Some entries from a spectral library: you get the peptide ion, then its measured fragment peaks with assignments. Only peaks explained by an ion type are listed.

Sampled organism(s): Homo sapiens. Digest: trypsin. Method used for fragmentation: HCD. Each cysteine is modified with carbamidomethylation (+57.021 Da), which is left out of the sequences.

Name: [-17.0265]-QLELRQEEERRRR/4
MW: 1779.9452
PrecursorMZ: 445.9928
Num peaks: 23
175.119 31 y1
197.129 64 a2
215.146 31 y4 3+
225.123 15 b2
258.160 38 y5 3+
301.174 20 y6 3+
357.703 17 y10 4+
357.955 8 y10 4+ iso1
378.223 7 y5-NH3 2+
441.492 47 p-H2O 4+
441.739 100 p-NH3 4+
441.989 76 p-NH3 4+ iso1
476.604 16 y10 3+
519.616 19 y11 3+
536.285 9 b12 3+
536.620 15 b12 3+ iso1
571.294 7 y8-NH3 2+
623.350 7 b5
852.457 6 a7
880.447 14 b7
981.500 8 a8
1009.495 21 b8
1138.543 15 b9
Confidence in the match: 90%